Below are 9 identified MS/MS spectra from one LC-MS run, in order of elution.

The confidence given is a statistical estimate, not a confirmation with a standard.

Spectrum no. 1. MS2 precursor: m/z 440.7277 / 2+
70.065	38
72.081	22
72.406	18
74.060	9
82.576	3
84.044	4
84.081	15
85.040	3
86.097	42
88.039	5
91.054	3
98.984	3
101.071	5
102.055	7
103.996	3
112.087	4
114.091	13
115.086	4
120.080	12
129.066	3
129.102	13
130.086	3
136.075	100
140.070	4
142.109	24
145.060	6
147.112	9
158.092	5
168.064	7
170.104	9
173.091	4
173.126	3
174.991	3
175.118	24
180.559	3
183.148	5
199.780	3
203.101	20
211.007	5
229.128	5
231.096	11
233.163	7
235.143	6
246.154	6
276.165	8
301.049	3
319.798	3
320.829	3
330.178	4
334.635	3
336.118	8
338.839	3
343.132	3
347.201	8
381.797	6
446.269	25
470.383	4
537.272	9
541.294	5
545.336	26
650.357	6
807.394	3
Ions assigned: 72.081: Imm-V, 74.060: Imm-T, 88.039: a1, 112.087: Imm-R-17, 136.075: Imm-Y, 145.060: a2, 158.092: y1-17, 175.118: y1, 229.128: y2-17, 246.154: y2, 330.178: y3-17, 336.118: b3, 347.201: y3, 446.269: y4, 545.336: y5
Putative peptide: DGYVVTAR, 95%
Chemical formula: C38H61N11O13 | Intensity explained: 41% | Source protein: Putative Serine protease (NITMOv2_1350, A0A0K2G9Z8)

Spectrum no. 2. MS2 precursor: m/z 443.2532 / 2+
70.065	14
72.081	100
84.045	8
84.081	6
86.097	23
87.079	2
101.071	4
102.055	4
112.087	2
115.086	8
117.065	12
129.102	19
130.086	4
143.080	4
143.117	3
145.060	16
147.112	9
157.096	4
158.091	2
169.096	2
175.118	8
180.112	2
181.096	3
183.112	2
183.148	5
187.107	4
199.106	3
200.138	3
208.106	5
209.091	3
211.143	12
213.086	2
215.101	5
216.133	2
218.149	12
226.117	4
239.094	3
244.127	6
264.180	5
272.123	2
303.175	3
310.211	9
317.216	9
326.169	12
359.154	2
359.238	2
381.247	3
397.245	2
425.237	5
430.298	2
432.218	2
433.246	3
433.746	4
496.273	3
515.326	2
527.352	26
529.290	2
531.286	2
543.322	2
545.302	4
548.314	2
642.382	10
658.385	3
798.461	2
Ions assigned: 70.065: Imm-P, 72.081: Imm-V, 84.081: Imm-K-17, 86.097: Imm-L/I, 117.065: a2, 129.102: y1-18, 130.086: y1-17, 145.060: b2, 147.112: y1, 157.096: int GV, 183.148: int PL-28, 187.107: int VD-28, 200.138: y2-18, 211.143: int PL, 213.086: int DP, 215.101: int VD, 216.133: a3, 218.149: y2, 226.117: b3-18, 244.127: b3, 264.180: y5^2, 272.123: int GVD, 310.211: int PLV, 317.216: y3, 326.169: int DPL, 359.154: b4, 381.247: int PLVA, 425.237: int VDPL, 430.298: y4, 527.352: y5, 642.382: y6, 798.461: y8
Putative peptide: SGVDPLVAK, 99%
Chemical formula: C39H68N10O13 | Intensity explained: 77% | Source protein: NADH-quinone oxidoreductase, membrane subunit M (nuoM, A0A0K2G7K9)

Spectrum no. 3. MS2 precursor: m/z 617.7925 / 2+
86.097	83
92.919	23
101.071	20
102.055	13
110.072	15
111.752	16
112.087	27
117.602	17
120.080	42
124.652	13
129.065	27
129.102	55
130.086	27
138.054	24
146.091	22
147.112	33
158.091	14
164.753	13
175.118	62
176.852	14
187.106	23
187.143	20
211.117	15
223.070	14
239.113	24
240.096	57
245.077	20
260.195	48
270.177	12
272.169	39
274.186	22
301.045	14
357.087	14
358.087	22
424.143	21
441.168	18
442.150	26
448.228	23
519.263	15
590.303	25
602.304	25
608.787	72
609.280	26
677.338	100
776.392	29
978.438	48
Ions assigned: 101.071: a1, 112.087: Imm-R-17, 158.091: y1-17, 175.118: y1, 239.113: b2-18, 240.096: b2-17, 441.168: b4-18, 442.150: b4-17, 448.228: y4, 519.263: y5, 590.303: y6, 608.787: prec-18^2, 609.280: prec-17^2, 677.338: y7, 776.392: y8
Putative peptide: QQSDVSAAMAAR, 90%
Chemical formula: C48H83N17O19S | Intensity explained: 40% | Source protein: Tetratricopeptide repeat protein (NITMOv2_0142, A0A0K2G7J6)

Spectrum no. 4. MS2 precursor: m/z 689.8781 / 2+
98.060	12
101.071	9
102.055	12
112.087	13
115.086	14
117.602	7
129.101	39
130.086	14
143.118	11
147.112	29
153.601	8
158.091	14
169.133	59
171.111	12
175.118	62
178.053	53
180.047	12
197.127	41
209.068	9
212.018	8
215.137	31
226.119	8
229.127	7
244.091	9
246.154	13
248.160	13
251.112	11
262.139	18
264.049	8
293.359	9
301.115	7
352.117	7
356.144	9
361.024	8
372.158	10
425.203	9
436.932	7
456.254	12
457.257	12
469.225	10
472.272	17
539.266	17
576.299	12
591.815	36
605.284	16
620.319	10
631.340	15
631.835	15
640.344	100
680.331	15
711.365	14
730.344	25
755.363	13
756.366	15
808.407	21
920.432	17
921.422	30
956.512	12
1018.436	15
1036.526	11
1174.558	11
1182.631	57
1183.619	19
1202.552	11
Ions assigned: 102.055: Imm-E, 129.101: y1-18, 130.086: y1-17, 147.112: y1, 169.133: a2, 197.127: b2, 262.139: y2, 356.144: int PEE, 469.225: int PEEL, 472.272: y4, 591.815: y10^2, 631.340: y11-18^2, 631.835: y11-17^2, 640.344: y11^2, 711.365: int PEELNK, 1182.631: y10
Putative peptide: VPPEELNKPLDK, 90%
Chemical formula: C62H103N15O20 | Intensity explained: 41% | Source protein: Putative Acriflavine resistance protein A (NITMOv2_2411, A0A0K2GCZ0)

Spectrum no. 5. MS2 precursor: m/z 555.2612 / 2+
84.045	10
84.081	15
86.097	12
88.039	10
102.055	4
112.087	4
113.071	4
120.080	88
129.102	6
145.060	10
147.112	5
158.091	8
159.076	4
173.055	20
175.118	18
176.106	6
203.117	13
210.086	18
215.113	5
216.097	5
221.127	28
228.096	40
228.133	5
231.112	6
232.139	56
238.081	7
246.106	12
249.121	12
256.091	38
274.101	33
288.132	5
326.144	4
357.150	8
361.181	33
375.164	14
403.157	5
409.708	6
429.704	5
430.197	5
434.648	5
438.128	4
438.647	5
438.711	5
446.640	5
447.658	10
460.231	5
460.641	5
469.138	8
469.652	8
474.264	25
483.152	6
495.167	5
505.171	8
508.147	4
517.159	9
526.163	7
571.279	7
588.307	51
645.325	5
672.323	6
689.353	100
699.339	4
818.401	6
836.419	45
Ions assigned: 84.045: Imm-E-18, 86.097: Imm-L/I, 88.039: a1, 102.055: Imm-E, 112.087: Imm-R-17, 120.080: Imm-F, 145.060: a2, 158.091: y1-17, 159.076: int GT, 173.055: b2, 175.118: y1, 215.113: y2-17, 216.097: int TN, 221.127: int TF-28, 228.133: int NL, 231.112: int TF-18, 232.139: y2, 246.106: a3, 249.121: int TF, 256.091: b3-18, 274.101: b3, 361.181: y3, 403.157: b4-18, 409.708: y7-18^2, 460.231: y8-18^2, 474.264: y4, 571.279: y5-17, 588.307: y5, 672.323: y6-17, 689.353: y6, 836.419: y7
Putative peptide: DGTFTNLEGR, 99%
Chemical formula: C46H72N14O18 | Intensity explained: 72% | Source protein: Putative NADH-quinone oxidoreductase, subunit G (NITMOv2_0163, A0A0K2G6N0)

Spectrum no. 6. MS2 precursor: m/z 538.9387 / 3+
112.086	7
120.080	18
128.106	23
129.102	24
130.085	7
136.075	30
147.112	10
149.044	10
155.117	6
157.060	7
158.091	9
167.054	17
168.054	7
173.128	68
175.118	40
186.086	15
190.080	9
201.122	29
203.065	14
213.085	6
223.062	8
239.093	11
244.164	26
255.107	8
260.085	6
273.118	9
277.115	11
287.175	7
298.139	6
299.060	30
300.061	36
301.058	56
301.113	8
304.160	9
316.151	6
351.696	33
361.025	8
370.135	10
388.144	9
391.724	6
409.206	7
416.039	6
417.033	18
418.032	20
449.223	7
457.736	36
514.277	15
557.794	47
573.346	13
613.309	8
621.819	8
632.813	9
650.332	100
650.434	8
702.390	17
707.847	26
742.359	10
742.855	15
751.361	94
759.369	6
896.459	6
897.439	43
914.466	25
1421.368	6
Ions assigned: 112.086: Imm-R-17, 158.091: y1-17, 173.128: a2, 175.118: y1, 186.086: int GQ, 201.122: b2, 203.065: int SD, 213.085: int PD, 255.107: int GQS-18, 260.085: int SDG, 273.118: int GQS, 287.175: y4^2, 298.139: b3-18, 301.113: int DGQ, 304.160: y2, 316.151: b3, 351.696: y5^2, 388.144: int SDGQ, 409.206: y6^2, 449.223: y7-17^2, 457.736: y7^2, 514.277: y8^2, 557.794: y9^2, 573.346: y4, 613.309: y10-17^2, 621.819: y10^2, 650.332: y11^2, 702.390: y5, 707.847: y12^2, 742.359: y13-18^2, 742.855: y13-17^2, 751.361: y13^2, 896.459: y7-18, 897.439: y7-17, 914.466: y7
Putative peptide: ISDGQSLPDELRER, 99%
Chemical formula: C66H111N21O26 | Intensity explained: 63% | Source protein: Putative periplasmic serine endoprotease DegP-like (NITMOv2_0222, A0A0K2G6R1)

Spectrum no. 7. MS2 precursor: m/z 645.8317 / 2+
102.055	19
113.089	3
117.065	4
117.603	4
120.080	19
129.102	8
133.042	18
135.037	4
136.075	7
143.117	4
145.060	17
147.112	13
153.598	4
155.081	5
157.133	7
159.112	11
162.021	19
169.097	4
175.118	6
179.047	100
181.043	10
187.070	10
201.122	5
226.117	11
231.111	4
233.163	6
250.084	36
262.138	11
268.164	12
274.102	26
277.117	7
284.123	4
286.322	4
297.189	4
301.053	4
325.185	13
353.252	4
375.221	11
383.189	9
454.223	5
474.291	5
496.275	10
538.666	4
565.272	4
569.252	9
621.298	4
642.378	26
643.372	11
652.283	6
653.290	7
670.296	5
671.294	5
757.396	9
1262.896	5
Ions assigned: 102.055: Imm-E, 117.065: a2, 120.080: Imm-F, 129.102: y1-18, 145.060: b2, 147.112: y1, 262.138: y2, 268.164: int PAV, 274.102: b3, 284.123: int DPA, 375.221: y3, 383.189: int DPAV, 474.291: y4, 496.275: int PAVID, 642.378: y6
Putative peptide: SGEFLDPAVIDK, 99%
Chemical formula: C58H91N13O20 | Intensity explained: 33% | Source protein: Outer membrane lipoprotein, Slp family (NITMOv2_2658, A0A0K2GDN9)

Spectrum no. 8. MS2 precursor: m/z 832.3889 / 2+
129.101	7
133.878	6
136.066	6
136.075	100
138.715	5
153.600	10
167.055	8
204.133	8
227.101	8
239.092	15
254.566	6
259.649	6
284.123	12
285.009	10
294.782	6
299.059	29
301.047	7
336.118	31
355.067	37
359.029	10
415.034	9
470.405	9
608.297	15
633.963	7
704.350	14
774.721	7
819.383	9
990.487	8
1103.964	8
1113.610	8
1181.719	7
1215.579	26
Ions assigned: 129.101: y1-18, 136.075: Imm-Y, 204.133: y2, 227.101: int PE, 284.123: int PEG, 336.118: b3, 608.297: y12^2, 704.350: y7, 819.383: y8, 1215.579: y12
Putative peptide: DGYLPEGLDAQTAEGK, 90%
Chemical formula: C71H110N18O28 | Intensity explained: 51% | Source protein: Glutamate synthase [NADPH] large chain (gltB, A0A0K2GHL8)

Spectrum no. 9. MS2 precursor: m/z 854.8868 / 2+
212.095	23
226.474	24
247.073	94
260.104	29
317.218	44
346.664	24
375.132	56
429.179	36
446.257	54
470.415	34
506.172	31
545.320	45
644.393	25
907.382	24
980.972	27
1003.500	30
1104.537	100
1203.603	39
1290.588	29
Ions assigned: 247.073: int MD, 260.104: b3, 317.218: y3, 375.132: b4, 446.257: y4, 506.172: b5, 545.320: y5, 644.393: y6, 1003.500: y9, 1104.537: y10, 1203.603: y11
Putative peptide: GAMDMVTDDEVVEGIK, 99%
Chemical formula: C70H117N17O28S2 | Intensity explained: 71% | Source protein: Threonine synthase (thrC, A0A0K2GD70)

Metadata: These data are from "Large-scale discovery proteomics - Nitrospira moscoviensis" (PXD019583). The sample under study is from Nitrospira moscoviensis. Sample details: run type: fraction series; strain: M-1; genome: NZ_CP011801.1; material: cells; medium: NOB mineral salts medium with nitrite; setting: membrane bioreactor, steady state; extract: soluble protein fraction, high pH reversed-phase fractionated; fraction: high pH fraction 2. The digesting enzyme was trypsin. Recorded on Q Exactive.